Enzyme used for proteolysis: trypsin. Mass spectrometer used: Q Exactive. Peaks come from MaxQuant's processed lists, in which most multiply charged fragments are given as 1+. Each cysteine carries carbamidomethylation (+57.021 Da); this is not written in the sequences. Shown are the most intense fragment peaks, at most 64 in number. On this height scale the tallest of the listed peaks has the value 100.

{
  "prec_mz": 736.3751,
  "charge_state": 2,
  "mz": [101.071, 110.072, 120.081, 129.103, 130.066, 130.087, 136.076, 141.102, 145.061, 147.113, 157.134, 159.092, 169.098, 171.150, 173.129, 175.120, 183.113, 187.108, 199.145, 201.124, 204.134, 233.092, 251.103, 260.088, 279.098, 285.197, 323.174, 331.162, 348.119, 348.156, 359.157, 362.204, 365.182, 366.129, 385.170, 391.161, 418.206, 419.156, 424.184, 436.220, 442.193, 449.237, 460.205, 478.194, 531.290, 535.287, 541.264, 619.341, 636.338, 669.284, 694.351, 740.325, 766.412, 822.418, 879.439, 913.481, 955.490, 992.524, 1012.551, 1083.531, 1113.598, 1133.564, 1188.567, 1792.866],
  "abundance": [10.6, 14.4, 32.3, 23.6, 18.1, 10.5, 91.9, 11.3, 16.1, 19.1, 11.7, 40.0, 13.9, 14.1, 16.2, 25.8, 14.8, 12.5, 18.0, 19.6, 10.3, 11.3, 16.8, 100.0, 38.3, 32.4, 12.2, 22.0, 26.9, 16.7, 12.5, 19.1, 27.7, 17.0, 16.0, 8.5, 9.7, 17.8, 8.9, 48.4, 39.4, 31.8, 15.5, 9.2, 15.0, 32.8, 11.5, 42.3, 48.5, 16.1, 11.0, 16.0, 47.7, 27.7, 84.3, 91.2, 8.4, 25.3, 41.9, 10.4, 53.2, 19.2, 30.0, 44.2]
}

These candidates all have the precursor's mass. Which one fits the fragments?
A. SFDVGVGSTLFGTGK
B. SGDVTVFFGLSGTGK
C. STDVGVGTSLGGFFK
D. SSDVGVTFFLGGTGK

B, sequence SGDVTVFFGLSGTGK.

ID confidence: firm, 99%
Fragment ions:
immonium F	120.081
y1-H2O	129.103
y1-NH3	130.087
b2	145.061
y1	147.113
y2-NH3	187.108
y2	204.134
b3	260.088
a4	331.162
b4	359.157
y4	362.204
b5-H2O	442.193
y5	449.237
b5	460.205
b6-H2O	541.264
y7	619.341
y8	766.412
y9	913.481
y10	1012.551
y11	1113.598